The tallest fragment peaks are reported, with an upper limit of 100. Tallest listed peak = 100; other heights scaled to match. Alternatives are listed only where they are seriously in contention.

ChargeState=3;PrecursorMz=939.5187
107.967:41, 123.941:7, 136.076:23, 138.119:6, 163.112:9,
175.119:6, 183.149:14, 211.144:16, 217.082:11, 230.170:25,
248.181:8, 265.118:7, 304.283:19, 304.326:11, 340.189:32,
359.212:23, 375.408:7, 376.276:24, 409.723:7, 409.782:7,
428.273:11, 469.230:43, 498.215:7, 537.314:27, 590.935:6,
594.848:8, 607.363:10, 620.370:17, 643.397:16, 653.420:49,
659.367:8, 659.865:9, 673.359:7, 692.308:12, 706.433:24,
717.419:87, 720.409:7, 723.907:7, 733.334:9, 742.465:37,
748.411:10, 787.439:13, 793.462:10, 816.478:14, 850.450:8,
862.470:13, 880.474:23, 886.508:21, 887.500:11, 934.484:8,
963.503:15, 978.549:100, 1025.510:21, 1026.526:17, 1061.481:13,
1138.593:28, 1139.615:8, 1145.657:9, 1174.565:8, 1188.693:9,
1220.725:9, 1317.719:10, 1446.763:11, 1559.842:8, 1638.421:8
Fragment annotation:
immonium Y 136.076
tag ion 230.170
int PLE 340.189
y4++ 359.212
y1 376.276
int PLEE 469.230
b3 607.363
y3 620.370
y4-CH4SO 653.420
b4 706.433
y4 717.419
b5 793.462
y5-CH4SO 816.478
y12-H2O++ 862.470
y5 880.474
b7 978.549
y6-NH3 1026.526
b9 1188.693
b10 1317.719
b11 1446.763
b12 1559.842
Sequence: (tmt)-TYLVSGQPLEEIITYYPPM(ox)K(tmt)
Conf.: high
Calculated mass: 2815.5124 Da | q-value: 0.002 | Neutral mass: 2815.534 Da | Residues whose order the peaks leave open: T1-L3, G6-Q7, P8-L9, I13-Y15, P18-M19

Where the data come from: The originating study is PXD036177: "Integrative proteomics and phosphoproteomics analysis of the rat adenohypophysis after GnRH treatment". The biological material was derived from Rattus norvegicus. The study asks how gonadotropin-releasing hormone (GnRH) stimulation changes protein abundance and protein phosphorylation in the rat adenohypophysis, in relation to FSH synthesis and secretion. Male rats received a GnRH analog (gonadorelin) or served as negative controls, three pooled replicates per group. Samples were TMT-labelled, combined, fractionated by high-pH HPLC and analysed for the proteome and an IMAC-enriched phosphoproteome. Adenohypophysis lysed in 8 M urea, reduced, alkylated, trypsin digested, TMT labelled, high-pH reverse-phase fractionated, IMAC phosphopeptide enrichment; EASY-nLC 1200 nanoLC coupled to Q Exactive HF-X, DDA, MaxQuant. Recorded for this sample: material: adenohypophysis; multiplexed conditions: negative control and GnRH (gonadorelin) treated. The digest was prepared with trypsin. Precursor fragmentation: HCD.